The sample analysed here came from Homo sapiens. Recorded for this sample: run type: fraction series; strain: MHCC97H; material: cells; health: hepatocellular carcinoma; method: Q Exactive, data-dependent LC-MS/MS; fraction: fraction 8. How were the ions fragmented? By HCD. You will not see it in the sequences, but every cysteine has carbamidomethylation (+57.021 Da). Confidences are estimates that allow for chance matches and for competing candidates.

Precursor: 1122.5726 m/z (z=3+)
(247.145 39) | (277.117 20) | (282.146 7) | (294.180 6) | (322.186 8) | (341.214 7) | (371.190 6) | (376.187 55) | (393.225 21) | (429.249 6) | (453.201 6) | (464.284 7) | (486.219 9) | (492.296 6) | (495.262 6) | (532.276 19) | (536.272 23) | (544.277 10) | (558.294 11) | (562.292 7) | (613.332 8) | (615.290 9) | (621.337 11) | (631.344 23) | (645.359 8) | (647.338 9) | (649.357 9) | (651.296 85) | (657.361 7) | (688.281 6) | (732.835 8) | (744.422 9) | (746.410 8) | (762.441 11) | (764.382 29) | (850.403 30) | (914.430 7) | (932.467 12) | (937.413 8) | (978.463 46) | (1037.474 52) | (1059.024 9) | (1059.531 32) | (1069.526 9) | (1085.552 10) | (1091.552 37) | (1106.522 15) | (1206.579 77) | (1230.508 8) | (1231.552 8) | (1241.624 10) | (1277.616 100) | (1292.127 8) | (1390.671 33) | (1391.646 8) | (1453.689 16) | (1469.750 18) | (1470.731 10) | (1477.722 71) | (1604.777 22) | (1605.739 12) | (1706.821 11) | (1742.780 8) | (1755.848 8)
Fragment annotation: 322.186 (y2); 393.225 (y3); 492.296 (y4); 621.337 (y5); 850.403 (y7); 978.463 (y8); 1091.552 (y9); 1206.579 (y10); 1277.616 (y11); 1477.722 (y13); 1241.624 (b13-NH3); 376.187 (int. VFE)
Best hit: TQ[Deamidated]GTKIASDGLKGRVFEVSLADLQNDEVAFR [about even]; TQGTKIASDGLKGRVFEVSLADLQNDEVAFR isolated at M+1 [less likely]
The 1 Da shift has two readings: isotope or deamidation.
From protein: Small ribosomal subunit protein eS1 (RPS3A, P61247)
Residues: 52-82
Organism: Homo sapiens